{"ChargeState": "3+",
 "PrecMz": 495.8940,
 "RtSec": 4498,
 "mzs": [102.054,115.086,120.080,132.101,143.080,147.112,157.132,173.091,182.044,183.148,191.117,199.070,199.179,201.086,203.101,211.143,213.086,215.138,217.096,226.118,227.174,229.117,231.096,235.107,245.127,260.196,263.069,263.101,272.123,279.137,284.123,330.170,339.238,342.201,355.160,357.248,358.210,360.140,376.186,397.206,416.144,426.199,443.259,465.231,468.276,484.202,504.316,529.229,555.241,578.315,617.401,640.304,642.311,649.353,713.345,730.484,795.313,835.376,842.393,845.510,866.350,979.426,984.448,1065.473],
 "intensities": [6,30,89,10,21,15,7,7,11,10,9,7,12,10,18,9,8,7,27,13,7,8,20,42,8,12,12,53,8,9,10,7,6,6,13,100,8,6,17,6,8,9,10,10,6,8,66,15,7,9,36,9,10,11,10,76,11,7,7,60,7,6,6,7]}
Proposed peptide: AATEEAAEALIDM(ox)L with a sodium ion in place of a proton (+21.982 Da) (unlocalised) (40%)
Precursor neutral mass: 1484.660 Da
Assignments:
102.05 → immonium E
115.09 → a2
132.10 → y1
143.08 → b2
215.14 → y2-CH4SO
226.12 → b3-H2O
279.14 → y2
355.16 → b4-H2O
416.14 → y3
465.23 → y4-CH4SO
484.20 → b5-H2O
529.23 → y4
555.24 → b6-H2O
578.32 → y5-CH4SO
642.31 → y5
649.35 → y6-CH4SO
713.35 → y6
842.39 → y7
984.45 → y9

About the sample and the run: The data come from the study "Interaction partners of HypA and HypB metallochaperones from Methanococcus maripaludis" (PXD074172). The biological material was derived from Methanococcus maripaludis. Protease used: trypsin. Instrument of acquisition: Orbitrap Fusion Lumos.